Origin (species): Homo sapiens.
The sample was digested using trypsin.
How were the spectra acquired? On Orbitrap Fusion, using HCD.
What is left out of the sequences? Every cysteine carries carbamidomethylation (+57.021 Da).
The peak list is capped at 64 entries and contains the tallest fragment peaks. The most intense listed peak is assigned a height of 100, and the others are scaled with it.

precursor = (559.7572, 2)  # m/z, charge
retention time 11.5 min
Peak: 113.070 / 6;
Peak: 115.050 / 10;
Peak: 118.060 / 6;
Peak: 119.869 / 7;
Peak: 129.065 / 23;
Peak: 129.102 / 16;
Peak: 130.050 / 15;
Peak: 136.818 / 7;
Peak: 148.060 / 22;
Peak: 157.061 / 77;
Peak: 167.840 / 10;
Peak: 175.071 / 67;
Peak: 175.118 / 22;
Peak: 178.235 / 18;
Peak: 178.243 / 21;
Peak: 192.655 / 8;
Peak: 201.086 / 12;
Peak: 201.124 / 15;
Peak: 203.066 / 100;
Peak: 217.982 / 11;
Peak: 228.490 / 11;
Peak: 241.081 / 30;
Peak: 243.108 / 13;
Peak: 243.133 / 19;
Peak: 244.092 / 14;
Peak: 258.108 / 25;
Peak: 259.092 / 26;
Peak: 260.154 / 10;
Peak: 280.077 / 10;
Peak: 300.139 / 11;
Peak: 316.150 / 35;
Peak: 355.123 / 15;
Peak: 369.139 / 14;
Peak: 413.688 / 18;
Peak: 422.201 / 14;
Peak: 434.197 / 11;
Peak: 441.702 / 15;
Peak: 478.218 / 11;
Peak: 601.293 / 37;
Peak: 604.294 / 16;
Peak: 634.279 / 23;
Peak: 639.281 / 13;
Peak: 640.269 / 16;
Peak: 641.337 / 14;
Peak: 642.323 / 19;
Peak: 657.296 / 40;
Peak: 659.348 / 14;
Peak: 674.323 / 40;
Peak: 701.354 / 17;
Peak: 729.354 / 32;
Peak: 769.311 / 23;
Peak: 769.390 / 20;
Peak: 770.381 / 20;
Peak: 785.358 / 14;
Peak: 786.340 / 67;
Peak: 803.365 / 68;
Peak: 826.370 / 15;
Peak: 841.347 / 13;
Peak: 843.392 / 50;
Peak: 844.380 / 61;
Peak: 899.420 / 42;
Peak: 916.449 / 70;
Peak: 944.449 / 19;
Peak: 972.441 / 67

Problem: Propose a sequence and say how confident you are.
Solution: SDLERQNQE, probability 99%

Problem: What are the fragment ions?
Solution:
148.06 y1 +E
674.32 y5
803.37 y6 +E
916.45 y7 +L
203.07 b2 +SD
316.15 b3 +L
601.29 b5 +ER
729.35 b6 +Q
843.39 b7 +N
422.20 b7²⁺
130.05 y1-H2O
258.11 y2-H2O
259.09 y2-NH3
657.30 y5-NH3
785.36 y6-H2O
786.34 y6-NH3
899.42 y7-NH3
826.37 b7-NH3
413.69 b7-NH3²⁺
175.07 a2
701.35 a6
243.11 int QN
243.13 int LE

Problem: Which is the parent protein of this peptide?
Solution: Keratin, type I cuticular Ha1 (KRT31, Q15323), residues 330 to 338 (not unique: other genes encoding it, 2).

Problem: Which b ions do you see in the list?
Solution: b2, b3, b5, b6 and b7.